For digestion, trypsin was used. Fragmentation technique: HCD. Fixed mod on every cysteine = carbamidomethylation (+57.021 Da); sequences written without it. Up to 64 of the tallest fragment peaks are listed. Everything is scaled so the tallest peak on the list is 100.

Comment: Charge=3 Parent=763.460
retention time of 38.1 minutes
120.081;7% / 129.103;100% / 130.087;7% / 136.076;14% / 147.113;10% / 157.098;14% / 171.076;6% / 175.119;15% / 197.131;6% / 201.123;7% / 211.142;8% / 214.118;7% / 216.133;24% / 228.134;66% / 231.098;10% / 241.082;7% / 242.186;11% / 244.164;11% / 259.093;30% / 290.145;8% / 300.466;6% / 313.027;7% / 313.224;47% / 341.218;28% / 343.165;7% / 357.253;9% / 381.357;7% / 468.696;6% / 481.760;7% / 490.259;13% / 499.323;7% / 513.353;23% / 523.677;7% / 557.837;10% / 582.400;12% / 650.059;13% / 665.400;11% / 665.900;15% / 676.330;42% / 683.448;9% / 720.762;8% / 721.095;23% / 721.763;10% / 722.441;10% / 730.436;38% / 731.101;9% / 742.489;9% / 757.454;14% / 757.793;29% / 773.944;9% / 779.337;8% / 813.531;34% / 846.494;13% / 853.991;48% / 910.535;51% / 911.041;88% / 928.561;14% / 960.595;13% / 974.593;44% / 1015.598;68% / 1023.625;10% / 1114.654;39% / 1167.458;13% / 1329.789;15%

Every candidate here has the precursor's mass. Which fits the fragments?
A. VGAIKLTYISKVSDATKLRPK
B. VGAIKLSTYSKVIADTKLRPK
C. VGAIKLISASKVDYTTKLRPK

A; VGAIKLTYISKVSDATKLRPK. For the b and y ions, the match counts are 21 for A, 13 for B and 12 for C.

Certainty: 0.99
Assignments:
a2 129.103
y1-NH3 130.087
immonium Y 136.076
y1 147.113
b2 157.098
int IS 201.123
int SK 216.133
b3 228.134
int IK 242.186
y2 244.164
a4 313.224
b4 341.218
y4 513.353
y10++ 557.837
b6 582.400
y12++ 665.400
y12++ 13C 665.900
b7 683.448
y20+++ 730.436
y6 742.489
precursor-H2O+++ 757.454
precursor-NH3+++ 757.793
b15++ 773.944
y7 813.531
b8 846.494
y15++ 853.991
y16++ 910.535
y16++ 13C 911.041
y8 928.561
y17++ 974.593
y9 1015.598
y10 1114.654
y12 1329.789